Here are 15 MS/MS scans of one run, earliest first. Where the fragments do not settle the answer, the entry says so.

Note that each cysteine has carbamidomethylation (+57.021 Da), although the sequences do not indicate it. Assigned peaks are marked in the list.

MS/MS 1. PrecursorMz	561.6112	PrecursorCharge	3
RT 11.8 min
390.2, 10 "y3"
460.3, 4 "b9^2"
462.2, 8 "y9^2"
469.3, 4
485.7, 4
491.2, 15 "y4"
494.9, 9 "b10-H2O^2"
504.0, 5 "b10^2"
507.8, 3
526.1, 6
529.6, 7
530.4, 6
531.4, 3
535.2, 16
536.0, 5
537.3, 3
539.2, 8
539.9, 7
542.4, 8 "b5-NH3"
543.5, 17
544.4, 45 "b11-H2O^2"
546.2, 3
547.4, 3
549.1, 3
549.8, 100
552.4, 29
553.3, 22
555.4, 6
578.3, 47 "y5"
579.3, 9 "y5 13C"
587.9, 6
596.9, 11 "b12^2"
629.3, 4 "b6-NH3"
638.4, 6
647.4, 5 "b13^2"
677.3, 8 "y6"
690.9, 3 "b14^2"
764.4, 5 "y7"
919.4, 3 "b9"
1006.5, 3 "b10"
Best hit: LEKSTSDASSVSTSQR
Match probability: 90%

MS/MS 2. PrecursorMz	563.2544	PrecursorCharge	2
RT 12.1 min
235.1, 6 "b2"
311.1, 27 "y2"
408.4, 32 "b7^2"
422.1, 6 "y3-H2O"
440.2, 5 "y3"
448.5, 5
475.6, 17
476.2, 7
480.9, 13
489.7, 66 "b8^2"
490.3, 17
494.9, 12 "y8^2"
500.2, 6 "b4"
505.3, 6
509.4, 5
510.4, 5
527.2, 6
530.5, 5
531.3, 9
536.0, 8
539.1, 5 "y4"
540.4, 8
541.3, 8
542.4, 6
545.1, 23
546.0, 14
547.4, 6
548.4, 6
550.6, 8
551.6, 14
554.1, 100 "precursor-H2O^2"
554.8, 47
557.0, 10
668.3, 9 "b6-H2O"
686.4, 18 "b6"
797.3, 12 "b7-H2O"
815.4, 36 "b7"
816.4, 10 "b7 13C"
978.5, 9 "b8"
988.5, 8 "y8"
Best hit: HPQHSVEYE
Match probability: 99%

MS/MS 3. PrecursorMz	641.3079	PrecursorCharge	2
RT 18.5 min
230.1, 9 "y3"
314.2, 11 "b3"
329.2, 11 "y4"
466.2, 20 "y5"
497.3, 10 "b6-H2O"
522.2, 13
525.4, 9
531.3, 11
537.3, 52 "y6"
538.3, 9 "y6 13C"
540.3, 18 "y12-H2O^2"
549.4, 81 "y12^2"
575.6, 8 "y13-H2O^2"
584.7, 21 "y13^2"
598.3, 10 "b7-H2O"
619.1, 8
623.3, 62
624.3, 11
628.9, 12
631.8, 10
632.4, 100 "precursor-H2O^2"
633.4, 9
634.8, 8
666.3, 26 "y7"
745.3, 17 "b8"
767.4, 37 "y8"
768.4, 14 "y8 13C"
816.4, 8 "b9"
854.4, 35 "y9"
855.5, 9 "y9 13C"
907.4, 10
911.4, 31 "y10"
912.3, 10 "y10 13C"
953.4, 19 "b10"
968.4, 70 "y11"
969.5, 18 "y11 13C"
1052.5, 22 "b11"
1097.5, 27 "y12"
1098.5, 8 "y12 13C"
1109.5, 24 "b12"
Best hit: LAEGGSTEAHVGPG
Match probability: 99%

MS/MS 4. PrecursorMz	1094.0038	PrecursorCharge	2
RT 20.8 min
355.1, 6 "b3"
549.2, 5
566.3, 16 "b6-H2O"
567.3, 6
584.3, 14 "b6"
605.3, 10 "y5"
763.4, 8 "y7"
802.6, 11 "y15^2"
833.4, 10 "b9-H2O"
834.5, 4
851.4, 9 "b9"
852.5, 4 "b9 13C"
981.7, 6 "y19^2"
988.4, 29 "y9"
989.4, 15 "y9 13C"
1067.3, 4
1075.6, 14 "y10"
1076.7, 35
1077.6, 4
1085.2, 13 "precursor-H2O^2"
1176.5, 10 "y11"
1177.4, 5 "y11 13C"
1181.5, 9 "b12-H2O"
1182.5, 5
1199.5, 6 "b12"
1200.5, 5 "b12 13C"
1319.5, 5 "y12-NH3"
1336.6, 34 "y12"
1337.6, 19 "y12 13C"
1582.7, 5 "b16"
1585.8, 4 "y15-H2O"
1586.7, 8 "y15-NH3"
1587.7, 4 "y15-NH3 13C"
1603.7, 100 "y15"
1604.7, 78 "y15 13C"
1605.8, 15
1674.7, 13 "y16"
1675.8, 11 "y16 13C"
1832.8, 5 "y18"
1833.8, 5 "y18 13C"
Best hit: PQEGTAPGICTSPQSASQENK
Match probability: 99%

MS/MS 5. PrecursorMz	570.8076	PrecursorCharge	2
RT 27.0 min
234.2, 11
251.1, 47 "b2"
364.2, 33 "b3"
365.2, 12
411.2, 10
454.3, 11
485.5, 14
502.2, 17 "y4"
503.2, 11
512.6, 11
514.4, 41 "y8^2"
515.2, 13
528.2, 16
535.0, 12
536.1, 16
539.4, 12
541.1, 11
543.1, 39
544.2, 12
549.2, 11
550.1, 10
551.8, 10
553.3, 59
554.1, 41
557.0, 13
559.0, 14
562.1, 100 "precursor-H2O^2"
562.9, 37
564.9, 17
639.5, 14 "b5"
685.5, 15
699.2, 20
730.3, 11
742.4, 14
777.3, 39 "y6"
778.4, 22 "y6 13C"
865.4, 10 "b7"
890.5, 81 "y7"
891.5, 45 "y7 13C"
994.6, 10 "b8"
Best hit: LHIFQPEEK
Match probability: 99%

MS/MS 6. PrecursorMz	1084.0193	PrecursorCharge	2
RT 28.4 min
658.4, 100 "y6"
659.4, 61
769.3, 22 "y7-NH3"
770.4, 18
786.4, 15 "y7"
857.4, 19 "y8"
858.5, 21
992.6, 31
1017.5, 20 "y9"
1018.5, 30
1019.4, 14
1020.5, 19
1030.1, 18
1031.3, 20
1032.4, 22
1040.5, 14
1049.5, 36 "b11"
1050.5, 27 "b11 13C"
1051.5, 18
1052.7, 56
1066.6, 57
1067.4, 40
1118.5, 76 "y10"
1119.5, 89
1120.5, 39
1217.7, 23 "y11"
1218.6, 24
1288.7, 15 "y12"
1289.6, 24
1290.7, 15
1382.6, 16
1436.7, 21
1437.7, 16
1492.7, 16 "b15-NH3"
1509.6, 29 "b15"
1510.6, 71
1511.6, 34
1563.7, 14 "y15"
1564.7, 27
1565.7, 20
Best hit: LAGCTTGAM[Oxidation]AVTCAQPTDVVK
Match probability: 90%

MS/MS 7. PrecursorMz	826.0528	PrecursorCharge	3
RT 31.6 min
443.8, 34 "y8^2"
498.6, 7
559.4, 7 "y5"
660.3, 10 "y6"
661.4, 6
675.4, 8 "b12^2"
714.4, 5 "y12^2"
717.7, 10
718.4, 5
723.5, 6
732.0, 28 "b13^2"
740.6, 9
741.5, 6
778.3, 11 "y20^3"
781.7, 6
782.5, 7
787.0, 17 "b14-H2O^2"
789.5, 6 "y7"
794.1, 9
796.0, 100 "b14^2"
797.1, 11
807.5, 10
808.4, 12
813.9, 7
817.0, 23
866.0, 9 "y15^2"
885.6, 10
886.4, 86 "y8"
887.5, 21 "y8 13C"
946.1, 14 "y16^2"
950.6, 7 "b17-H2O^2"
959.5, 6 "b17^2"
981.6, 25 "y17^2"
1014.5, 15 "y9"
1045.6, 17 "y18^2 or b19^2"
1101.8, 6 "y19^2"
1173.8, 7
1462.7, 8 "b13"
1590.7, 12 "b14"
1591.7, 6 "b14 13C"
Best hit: SGELQACSSEHYLQPETN[Deamidated]GVIR
Match probability: 75%

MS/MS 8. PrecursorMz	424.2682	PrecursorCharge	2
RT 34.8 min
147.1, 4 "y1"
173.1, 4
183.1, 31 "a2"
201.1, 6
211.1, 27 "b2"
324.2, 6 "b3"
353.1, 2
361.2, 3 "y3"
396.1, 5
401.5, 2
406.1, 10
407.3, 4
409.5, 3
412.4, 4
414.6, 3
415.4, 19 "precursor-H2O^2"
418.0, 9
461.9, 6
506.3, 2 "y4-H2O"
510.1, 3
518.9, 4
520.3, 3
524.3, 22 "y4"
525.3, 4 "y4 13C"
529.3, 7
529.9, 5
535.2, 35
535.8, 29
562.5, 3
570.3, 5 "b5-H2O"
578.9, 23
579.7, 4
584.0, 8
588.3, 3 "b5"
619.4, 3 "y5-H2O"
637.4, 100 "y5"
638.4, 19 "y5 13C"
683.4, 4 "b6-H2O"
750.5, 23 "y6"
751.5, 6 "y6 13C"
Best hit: PLIYTLK
Match probability: 99%

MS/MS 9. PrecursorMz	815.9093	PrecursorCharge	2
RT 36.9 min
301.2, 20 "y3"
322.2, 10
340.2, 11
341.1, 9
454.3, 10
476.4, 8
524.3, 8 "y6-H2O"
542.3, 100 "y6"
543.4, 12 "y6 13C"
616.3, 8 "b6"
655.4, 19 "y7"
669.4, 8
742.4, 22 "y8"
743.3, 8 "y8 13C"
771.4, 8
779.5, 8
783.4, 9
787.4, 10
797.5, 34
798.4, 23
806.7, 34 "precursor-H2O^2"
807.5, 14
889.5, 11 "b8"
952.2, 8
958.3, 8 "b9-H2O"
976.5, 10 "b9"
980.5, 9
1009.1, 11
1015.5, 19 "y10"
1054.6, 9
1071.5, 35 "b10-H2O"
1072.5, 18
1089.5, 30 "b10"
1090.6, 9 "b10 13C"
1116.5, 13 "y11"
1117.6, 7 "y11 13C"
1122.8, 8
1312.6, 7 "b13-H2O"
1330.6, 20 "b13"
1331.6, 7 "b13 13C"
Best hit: SAENLTCLSLPGSPGK
Match probability: 90%

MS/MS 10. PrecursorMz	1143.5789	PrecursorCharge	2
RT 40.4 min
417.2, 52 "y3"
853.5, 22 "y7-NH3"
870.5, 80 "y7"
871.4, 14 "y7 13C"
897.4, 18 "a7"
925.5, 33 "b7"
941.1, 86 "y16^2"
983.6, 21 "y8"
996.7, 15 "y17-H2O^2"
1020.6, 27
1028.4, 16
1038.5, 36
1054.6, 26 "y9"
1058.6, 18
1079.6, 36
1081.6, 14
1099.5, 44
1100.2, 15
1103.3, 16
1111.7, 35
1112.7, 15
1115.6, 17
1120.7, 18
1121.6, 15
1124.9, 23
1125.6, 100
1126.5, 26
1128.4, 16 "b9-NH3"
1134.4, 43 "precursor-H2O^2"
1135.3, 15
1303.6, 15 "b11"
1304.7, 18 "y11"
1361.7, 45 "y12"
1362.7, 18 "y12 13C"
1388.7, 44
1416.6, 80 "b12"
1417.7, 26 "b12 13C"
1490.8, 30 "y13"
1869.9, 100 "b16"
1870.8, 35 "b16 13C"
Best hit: LYEYAREGYSALPQLDIER
Match probability: 90%

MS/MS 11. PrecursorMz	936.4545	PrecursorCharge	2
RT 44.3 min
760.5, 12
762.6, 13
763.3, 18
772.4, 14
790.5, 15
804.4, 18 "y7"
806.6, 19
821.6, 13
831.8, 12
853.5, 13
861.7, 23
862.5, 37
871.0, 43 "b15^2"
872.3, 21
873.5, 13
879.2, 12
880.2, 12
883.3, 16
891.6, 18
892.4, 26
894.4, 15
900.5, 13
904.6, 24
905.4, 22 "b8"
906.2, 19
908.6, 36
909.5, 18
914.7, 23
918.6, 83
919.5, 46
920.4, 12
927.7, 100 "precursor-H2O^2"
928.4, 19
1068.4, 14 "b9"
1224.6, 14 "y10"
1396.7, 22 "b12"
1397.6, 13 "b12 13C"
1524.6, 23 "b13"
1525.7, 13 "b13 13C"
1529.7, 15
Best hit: NFDTGLQEYKSLQSEL
Match probability: 99%

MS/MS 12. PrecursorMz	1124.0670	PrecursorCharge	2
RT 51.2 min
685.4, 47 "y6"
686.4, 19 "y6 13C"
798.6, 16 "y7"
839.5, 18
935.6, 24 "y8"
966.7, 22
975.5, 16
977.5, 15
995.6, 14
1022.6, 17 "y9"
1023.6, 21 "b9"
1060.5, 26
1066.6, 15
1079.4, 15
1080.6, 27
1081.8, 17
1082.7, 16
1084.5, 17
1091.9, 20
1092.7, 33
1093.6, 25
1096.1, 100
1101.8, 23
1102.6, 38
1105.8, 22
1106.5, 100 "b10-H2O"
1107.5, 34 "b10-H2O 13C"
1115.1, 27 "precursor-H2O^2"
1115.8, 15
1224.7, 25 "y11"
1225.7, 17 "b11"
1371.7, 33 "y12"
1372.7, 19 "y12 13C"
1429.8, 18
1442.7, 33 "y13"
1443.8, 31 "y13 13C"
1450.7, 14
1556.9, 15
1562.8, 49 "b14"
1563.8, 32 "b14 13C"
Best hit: MGNELFLAFTTSHLPLAEQK
Match probability: 90%

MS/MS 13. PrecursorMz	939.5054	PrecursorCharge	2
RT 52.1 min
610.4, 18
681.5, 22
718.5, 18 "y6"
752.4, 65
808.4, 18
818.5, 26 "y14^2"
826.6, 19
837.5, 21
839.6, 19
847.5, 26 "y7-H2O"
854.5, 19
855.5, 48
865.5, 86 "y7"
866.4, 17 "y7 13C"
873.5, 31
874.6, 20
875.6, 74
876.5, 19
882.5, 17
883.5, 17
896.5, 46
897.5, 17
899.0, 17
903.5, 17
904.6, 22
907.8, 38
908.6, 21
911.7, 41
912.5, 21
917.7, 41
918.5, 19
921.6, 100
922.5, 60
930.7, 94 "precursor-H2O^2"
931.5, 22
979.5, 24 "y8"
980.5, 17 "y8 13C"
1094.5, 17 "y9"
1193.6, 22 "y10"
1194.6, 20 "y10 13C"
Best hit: EISLEIVDNFWGKVTK
Match probability: 99%

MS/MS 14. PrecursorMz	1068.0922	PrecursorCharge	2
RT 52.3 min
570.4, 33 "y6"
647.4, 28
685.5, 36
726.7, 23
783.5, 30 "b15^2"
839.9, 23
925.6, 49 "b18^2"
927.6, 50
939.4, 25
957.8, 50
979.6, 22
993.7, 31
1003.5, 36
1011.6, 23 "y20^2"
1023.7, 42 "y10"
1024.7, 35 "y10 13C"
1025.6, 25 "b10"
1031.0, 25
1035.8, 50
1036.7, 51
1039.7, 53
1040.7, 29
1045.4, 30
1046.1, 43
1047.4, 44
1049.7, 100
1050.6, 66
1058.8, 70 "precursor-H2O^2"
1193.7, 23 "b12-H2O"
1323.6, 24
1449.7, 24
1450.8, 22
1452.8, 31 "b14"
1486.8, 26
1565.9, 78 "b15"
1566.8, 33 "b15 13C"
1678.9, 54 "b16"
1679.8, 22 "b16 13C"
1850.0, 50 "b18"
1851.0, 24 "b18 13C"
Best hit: IIMAAYPAGHSVQLILGNPGL
Match probability: 90%

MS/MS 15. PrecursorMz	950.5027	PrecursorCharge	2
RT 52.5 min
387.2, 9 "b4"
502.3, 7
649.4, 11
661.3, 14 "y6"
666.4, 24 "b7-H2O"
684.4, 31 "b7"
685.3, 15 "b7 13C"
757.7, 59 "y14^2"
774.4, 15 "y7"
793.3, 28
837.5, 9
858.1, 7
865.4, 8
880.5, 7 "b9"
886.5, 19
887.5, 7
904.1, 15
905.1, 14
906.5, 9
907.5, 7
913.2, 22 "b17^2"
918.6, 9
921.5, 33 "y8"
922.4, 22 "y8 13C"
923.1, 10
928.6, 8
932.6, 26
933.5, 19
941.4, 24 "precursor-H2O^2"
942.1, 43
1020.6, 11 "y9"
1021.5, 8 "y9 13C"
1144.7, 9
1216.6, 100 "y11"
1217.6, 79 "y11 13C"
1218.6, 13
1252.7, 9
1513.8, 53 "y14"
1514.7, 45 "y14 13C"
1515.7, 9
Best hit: VSEAPSLPVVFIDGHYLG
Match probability: 90%

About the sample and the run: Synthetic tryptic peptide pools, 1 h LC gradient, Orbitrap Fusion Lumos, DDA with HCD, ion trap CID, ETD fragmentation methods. Sample details: run type: standard; material: synthetic tryptic peptide pool. Method used for fragmentation: CID. Fragment tolerance: 0.5 m/z. The sample consists of synthetic peptides.